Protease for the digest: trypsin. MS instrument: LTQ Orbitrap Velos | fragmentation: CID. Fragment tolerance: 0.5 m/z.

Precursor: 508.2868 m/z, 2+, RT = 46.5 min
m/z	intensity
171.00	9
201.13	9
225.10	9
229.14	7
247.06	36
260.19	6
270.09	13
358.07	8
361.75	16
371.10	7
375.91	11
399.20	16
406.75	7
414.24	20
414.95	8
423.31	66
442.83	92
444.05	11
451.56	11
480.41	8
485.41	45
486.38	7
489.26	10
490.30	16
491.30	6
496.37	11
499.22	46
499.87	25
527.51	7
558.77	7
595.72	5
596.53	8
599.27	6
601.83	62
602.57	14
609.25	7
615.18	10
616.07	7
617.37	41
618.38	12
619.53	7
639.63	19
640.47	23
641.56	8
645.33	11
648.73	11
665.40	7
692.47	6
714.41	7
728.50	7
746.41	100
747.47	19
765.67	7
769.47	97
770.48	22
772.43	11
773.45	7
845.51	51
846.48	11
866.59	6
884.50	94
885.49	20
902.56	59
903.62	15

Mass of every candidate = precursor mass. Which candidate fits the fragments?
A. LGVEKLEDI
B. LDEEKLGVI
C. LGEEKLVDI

Answer: A, LGVEKLEDI. Matched b and y ions by option: 17 for A, 8 for B and 9 for C.

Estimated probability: 0.99
Peak assignments: 746.41 y6; 769.47 b7; 884.50 b8; 442.83 b8 2+ or y8-H2O 2+; 423.31 y7 2+; 902.56 y8; 845.51 y7; 499.22 precursor-H2O 2+; 617.37 y5; 247.06 y2; 640.47 b6; 770.48 b7 isotope; 747.47 y6 isotope; 399.20 b4; 903.62 y8 isotope; 270.09 b3; 618.38 y5 isotope; 846.48 y7 isotope; 489.26 y4; 171.00 b2; 641.56 b6 isotope; 728.50 y6-H2O; 229.14 y2-H2O; 599.27 y5-H2O; 866.59 b8-H2O